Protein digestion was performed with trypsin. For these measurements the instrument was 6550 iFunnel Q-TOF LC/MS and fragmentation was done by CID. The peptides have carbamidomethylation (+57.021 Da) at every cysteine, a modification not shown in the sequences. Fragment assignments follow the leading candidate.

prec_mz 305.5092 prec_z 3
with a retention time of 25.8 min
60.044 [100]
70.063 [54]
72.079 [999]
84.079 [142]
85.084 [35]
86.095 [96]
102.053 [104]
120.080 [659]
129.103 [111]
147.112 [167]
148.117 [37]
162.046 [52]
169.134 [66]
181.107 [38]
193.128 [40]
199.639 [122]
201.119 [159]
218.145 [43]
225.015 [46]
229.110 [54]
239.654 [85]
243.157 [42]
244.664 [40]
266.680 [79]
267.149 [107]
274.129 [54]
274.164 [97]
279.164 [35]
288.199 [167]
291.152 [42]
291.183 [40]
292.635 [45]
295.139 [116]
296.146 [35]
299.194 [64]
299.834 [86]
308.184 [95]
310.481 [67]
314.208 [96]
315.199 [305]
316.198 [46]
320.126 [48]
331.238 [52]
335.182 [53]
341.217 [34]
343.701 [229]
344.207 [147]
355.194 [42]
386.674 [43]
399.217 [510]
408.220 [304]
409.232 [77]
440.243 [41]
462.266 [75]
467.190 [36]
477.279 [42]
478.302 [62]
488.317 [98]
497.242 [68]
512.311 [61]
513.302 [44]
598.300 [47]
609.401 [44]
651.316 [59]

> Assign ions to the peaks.
  147.112 y1+
  331.238 y3+
  478.302 y4+
  239.654 y4++
  308.184 y5++
  343.701 y6++
  408.220 y7++
  129.103 y1-H2O+
  314.208 y3-NH3+
  399.217 y7-H2O++
  201.119 a2+
  299.834 prec-NH3+++
  72.079 Imm-V
  84.079 Imm-K-NH3
  86.095 Imm-L/I
  120.080 Imm-F
  148.117 y1+ 13C

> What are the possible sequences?
- VEAHFLAK (99%)

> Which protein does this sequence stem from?
nicotinate-nucleotide diphosphorylase (carboxylating) (L484_009961, W9SGV4, Morus notabilis), residues 105 to 112.